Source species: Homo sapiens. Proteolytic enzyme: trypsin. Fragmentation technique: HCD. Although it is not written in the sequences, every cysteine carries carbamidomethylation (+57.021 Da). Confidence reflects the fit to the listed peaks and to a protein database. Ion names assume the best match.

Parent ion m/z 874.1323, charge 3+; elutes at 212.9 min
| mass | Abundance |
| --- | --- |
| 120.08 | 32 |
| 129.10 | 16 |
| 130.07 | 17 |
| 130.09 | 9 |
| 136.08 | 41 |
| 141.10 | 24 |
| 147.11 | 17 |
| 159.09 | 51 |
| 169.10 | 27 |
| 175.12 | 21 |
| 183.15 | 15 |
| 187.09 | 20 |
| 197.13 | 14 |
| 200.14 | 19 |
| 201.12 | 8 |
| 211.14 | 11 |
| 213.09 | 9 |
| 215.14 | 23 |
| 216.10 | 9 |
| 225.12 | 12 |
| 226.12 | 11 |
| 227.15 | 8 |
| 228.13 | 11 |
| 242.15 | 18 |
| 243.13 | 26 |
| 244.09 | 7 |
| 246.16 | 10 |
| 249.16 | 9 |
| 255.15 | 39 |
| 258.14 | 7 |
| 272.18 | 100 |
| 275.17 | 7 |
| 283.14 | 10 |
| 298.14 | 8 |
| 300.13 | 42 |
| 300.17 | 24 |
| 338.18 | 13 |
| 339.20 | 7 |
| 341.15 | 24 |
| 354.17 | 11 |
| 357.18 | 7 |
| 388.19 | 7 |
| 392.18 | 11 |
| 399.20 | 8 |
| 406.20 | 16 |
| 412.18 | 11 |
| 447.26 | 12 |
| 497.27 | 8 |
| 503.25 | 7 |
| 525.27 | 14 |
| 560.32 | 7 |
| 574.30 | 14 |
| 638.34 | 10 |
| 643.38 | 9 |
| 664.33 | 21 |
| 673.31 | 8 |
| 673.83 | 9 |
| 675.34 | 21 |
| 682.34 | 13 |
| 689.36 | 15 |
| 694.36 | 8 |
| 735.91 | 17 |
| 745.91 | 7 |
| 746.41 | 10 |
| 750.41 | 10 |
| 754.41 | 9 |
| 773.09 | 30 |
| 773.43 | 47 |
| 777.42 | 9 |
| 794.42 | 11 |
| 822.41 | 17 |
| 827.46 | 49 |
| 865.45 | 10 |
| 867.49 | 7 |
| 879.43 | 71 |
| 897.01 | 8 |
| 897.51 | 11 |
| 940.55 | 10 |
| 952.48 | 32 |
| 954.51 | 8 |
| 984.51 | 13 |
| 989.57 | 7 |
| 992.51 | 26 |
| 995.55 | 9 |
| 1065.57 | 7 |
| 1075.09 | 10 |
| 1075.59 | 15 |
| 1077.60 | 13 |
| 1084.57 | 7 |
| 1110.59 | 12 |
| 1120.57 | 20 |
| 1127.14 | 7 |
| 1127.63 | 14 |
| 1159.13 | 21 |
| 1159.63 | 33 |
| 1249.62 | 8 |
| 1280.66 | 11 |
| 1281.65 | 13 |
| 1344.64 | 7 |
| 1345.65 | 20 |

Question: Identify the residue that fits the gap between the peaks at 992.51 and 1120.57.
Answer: Taking the difference yields 128.06, in agreement with glutamine (Q), residue mass 128.06.

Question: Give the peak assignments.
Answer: y1 +R (175.12), y2 +A (246.16), y4 +QE (503.25), y5 +A (574.30), y6 +T (675.34), y7 +F (822.41), y8 +G (879.43), y9 +L (992.51), y10 +Q (1120.57), b2 +EL (243.13), b3 +Y (406.20), b12²⁺ (694.36), b2-H2O (225.12), b3-H2O (388.19), a2 (215.14), int YID (392.18), immonium F (120.08), immonium Y (136.08)

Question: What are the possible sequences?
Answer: ELYIDPSKVDNLLQLGFTAQEAR, good, 90%
Probably mixed in: WLPAGDALLQM(+15.99)ITIHLPSPVTAQK (3+, m/z 872.82): y1 (147.11), y2 (275.17), b2 (300.17), y4 (447.26), y6 (643.38), y8 (827.46), y9 (940.55), b10 (1065.57), y10 (1077.60)